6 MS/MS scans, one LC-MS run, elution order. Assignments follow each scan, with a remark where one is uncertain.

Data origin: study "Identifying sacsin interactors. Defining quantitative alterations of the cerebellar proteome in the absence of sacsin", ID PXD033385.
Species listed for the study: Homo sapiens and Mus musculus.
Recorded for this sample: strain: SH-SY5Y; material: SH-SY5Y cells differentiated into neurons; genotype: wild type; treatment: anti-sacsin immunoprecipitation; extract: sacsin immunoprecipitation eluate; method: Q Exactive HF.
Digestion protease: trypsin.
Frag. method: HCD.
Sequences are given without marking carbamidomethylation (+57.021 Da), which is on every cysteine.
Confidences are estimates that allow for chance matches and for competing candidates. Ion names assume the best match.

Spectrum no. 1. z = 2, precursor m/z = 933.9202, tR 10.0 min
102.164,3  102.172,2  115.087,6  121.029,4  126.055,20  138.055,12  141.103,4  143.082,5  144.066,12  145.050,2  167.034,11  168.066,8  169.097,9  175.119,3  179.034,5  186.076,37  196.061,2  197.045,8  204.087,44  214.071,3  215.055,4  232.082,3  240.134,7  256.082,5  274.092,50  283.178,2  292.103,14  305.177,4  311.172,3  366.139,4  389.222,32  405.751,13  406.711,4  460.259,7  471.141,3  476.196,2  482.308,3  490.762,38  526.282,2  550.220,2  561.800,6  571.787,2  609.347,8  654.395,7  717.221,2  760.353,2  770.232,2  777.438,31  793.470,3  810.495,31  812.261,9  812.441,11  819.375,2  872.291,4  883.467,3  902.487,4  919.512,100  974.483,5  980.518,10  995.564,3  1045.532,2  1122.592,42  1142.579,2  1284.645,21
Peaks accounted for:
  175.119 y1 +R
  609.347 y5
  305.177 y5^2
  777.438 y7 +PA
  389.222 y7^2
  143.082 b2 +AA
  240.134 b3 +P
  311.172 b4 +A
  115.087 a2
  283.178 a4
  138.055 ox HexNAc fragment
  144.066 ox HexNAc fragment
  168.066 ox HexNAc-2H2O
  186.076 ox HexNAc-H2O
  204.087 ox HexNAc
  274.092 ox NeuAc-H2O
  292.103 ox NeuAc
  366.139 ox HexHexNAc
  460.259 Y0^2
  561.800 Y1^2
  919.512 Y0
  1122.592 Y1
  141.103 AP-28 internal
  169.097 AP internal
Possible sequences:
1) AAPAPT[Glycan:O-HexNAc1Hex1NeuAc2]HVR - 90%
Cleavages seen: 4 of 8
Neutral mass: 1865.826 Da

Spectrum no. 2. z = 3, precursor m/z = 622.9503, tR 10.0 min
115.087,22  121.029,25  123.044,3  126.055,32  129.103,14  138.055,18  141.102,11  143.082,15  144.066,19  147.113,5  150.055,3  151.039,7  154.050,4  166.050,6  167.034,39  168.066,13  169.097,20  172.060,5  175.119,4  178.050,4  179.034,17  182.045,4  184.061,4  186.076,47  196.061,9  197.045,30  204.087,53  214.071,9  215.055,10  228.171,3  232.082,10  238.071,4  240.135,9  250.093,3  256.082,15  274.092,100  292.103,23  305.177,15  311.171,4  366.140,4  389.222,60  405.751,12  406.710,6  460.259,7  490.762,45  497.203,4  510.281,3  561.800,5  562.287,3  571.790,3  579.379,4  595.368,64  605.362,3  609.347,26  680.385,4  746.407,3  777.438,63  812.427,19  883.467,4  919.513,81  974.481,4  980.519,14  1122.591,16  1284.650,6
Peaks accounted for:
  175.119 y1 +R
  609.347 y5
  305.177 y5^2
  680.385 y6 +A
  777.438 y7 +P
  389.222 y7^2
  143.082 b2 +AA
  240.135 b3 +P
  311.171 b4 +A
  115.087 a2
  138.055 ox HexNAc fragment
  144.066 ox HexNAc fragment
  168.066 ox HexNAc-2H2O
  186.076 ox HexNAc-H2O
  204.087 ox HexNAc
  274.092 ox NeuAc-H2O
  292.103 ox NeuAc
  366.140 ox HexHexNAc
  460.259 Y0^2
  561.800 Y1^2
  919.513 Y0
  1122.591 Y1
  141.102 AP-28 internal
  169.097 AP internal
Possible sequences:
1) AAPAPT[Glycan:O-HexNAc1Hex1NeuAc2]HVR - 90%
Cleavages seen: 4 of 8
Neutral mass: 1865.829 Da

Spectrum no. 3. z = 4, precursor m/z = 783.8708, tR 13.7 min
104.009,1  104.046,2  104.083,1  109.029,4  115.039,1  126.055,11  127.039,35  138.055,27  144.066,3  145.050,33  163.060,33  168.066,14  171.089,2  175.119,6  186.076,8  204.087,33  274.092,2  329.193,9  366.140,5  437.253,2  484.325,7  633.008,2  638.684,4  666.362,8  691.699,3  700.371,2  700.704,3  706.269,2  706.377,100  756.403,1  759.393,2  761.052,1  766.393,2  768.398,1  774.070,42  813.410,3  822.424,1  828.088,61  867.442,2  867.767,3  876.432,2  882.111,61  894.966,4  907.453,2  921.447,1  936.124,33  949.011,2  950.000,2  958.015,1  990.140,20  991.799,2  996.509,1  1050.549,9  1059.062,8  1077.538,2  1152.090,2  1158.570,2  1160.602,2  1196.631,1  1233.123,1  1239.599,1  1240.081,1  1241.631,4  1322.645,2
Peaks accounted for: -
Possible sequences: unknown
Neutral mass: 3131.454 Da

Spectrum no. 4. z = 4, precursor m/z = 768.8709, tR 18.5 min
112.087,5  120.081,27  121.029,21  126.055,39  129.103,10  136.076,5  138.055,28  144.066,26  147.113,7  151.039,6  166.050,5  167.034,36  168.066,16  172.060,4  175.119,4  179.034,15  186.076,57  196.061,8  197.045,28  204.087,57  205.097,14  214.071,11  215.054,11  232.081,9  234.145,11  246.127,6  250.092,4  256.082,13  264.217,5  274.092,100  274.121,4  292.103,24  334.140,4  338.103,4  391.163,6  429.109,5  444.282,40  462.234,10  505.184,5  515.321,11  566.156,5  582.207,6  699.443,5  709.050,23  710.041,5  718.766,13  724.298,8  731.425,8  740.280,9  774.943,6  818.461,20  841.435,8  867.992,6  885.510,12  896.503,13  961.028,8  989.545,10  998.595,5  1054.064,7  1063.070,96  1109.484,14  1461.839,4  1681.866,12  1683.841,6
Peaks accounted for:
  147.113 y1 +K
  234.145 y2 +S
  444.282 y4 +PL
  515.321 y5 +A
  699.443 y7 +AL
  885.510 y9 +GE
  998.595 y10 +L
  1461.839 y14
  731.425 y14^2
  774.943 y15^2 +S
  818.461 y16^2 +S
  867.992 y17^2 +V
  896.503 y18^2 +G
  961.028 y19^2 +E
  989.545 y20^2 +G
  205.097 b2 +FG
  334.140 b3 +E
  391.163 b4 +G
  1681.866 b17
  841.435 b17^2
  129.103 y1-18
  138.055 ox HexNAc fragment
  144.066 ox HexNAc fragment
  168.066 ox HexNAc-2H2O
  186.076 ox HexNAc-H2O
  204.087 ox HexNAc
  274.092 ox NeuAc-H2O
  292.103 ox NeuAc
  709.050 Y0^3
  1063.070 Y0^2
  120.081 Imm-F
Possible sequences:
1) FGEGVSSPKTHLGEALAPLSK with O-linked sugar of composition HexNAc1Hex1NeuAc2 (+947.323 Da); the site is not settled - 90%
Neutral mass: 3071.454 Da

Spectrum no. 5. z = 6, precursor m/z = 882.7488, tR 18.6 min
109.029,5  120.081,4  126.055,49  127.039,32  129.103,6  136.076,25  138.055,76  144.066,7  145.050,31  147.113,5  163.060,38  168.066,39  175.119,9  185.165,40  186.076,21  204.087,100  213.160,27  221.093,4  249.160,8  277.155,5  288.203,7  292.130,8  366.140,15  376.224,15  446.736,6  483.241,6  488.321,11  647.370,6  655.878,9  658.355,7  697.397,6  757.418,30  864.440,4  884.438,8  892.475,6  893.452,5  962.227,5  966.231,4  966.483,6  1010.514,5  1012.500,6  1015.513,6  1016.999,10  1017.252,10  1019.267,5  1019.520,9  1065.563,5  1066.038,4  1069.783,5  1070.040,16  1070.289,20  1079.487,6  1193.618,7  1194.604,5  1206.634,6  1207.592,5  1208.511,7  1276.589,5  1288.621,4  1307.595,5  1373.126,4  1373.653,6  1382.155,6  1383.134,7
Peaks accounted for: -
Possible sequences: no reliable match
Neutral mass: 5290.449 Da

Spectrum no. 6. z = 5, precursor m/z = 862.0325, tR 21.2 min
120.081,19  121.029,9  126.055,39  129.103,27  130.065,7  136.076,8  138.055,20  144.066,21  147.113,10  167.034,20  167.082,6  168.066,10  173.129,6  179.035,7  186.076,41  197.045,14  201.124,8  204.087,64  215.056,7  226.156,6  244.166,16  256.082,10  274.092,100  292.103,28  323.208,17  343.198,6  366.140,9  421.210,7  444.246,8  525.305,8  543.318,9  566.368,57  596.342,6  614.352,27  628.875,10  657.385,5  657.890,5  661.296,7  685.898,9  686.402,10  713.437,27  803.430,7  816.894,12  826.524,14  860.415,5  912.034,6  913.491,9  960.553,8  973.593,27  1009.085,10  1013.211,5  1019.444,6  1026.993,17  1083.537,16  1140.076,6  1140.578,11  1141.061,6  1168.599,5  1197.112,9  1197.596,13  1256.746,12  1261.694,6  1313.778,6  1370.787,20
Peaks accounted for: -
Possible sequences: not identified
Neutral mass: 4305.126 Da